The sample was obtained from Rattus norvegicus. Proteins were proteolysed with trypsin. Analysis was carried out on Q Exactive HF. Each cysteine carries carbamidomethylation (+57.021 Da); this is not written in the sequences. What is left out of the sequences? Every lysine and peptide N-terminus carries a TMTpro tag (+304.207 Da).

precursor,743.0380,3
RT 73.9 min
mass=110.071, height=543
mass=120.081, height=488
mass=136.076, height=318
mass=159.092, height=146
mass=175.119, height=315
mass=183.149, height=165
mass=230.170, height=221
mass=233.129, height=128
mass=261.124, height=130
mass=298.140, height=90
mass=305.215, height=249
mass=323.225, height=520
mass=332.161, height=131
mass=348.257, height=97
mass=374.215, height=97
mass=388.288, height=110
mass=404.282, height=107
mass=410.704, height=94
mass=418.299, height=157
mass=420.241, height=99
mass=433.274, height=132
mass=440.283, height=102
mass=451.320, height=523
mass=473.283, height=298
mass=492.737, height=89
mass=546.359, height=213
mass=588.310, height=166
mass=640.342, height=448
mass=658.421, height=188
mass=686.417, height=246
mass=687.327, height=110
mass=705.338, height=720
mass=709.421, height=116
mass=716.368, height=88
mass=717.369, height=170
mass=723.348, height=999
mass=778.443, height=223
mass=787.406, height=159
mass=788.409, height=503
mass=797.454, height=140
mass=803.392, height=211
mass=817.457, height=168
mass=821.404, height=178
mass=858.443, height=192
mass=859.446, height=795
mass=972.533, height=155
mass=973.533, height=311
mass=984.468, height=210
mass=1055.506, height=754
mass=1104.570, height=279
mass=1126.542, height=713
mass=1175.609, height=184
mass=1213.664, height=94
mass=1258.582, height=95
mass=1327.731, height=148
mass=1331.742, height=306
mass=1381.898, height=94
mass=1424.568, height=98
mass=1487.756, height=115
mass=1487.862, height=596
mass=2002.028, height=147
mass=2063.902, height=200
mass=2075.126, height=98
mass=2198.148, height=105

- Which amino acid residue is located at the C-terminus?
  That is arginine (R).

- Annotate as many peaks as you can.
  175.119 -> y1+ +R, 374.215 -> y3+ +AQ, 473.283 -> y4+ +V, 588.310 -> y5+ +D, 716.368 -> y6+ +Q, 787.406 -> y7+ +A, 858.443 -> y8+ +A, 420.241 -> b1+ +D, 723.348 -> b4+ +ESS, 705.338 -> b4-H2O+, 332.161 -> int. PYA, 136.076 -> immonium Y, 305.215 -> tag ion

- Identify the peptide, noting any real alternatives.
  #1 DESSPYAAMLAAQDVAQR: 99%

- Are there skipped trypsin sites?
  Missed cleavages: none.

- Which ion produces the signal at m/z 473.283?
  What appears at m/z 473.283 is y4+, namely the last 4 residues (VAQR), charge 1+.